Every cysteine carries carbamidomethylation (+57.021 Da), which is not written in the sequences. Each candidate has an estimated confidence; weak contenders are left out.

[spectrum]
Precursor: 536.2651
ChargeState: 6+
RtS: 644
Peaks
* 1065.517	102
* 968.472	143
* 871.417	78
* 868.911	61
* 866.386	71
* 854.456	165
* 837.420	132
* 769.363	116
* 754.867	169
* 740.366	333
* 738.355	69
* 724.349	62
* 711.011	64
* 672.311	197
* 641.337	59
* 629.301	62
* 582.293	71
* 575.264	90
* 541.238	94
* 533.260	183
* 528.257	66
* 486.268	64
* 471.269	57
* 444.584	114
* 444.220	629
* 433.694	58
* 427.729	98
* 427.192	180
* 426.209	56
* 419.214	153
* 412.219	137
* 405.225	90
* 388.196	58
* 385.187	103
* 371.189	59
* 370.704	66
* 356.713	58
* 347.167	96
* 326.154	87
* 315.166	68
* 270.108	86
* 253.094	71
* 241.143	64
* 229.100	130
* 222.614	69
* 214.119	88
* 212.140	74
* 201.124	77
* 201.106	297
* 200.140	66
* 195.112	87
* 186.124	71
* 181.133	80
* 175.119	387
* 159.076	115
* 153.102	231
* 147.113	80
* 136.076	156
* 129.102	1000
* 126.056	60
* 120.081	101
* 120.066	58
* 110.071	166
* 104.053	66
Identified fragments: 175.119: y1+ +R | 347.167: y3+ +GD | 444.220: y4+ +P | 222.614: y4++ | 575.264: y5+ +M | 672.311: y6+ +P | 769.363: y7+ +P | 385.187: y7++ | 754.867: y14++ | 868.911: y16++ +PM | 315.166: b3+ +DAK | 412.219: b4+ +P | 1065.517: b10+ | 533.260: b10++ | 426.209: y4-H2O+ | 427.192: y4-NH3+ | 159.076: a2+ | 270.108: internal-PGD | 326.154: internal-PPM | 471.269: internal-RDAK | 541.238: internal-PGDRD | 104.053: imm. M
Candidate sequences:
#1 DAKPPMPGDRDAKPPMPGDRDAKPPMPGDR (fairly confident, 90%)
Theoretical neutral mass: 3211.5325 Da | Precursor mass error: +4.5 ppm | Share of listed intensity explained: 38% | Bond coverage: 11 of 29 | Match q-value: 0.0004 | Precursor neutral mass: 3211.547 Da | Residues whose order the peaks leave open: D1-K3, P5-R10, D11-P14, P15-M16, P17-K23, G28-D29

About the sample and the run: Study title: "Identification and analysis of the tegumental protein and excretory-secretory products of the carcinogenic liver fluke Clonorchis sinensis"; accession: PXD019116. Species in the dataset: Rattus norvegicus and Clonorchis sinensis. The sample: time: adult stage. enzyme=trypsin. Run on LTQ Orbitrap Elite.